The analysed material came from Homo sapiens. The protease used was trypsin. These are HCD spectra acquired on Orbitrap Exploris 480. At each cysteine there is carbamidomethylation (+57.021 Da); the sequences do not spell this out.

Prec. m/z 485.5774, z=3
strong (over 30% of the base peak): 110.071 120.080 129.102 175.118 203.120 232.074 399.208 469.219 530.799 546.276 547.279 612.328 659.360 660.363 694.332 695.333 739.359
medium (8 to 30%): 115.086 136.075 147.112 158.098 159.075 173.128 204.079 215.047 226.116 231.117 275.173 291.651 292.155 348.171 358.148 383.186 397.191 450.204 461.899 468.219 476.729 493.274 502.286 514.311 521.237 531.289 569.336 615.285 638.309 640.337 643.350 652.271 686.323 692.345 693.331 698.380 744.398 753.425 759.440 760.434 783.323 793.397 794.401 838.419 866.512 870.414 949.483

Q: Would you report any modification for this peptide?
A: None.

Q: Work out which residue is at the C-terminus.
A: K = lysine.

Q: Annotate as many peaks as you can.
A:
m/z 147.112: y1
m/z 275.173: y2
m/z 640.337: y5
m/z 753.425: y6
m/z 866.512: y7
m/z 502.286: y8 2+
m/z 530.799: y9 2+
m/z 612.328: y10 2+
m/z 692.345: y11 2+
m/z 461.899: y11 3+
m/z 232.074: b2
m/z 476.729: b8 2+
m/z 129.102: y1-H2O
m/z 493.274: y8-H2O 2+
m/z 204.079: a2
m/z 358.148: internal YGH
m/z 110.071: imm. H
m/z 136.075: imm. Y

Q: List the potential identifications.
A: ACYGHLLHEVQK
Probability correct: 0.99
Further peaks fit a co-eluting peptide: ASHTAPQVLFSHR (3+, m/z 484.26): b2 159.075, y1 175.118, y3 399.208, b5 468.219, y4 546.276, y5 659.360, b7 693.331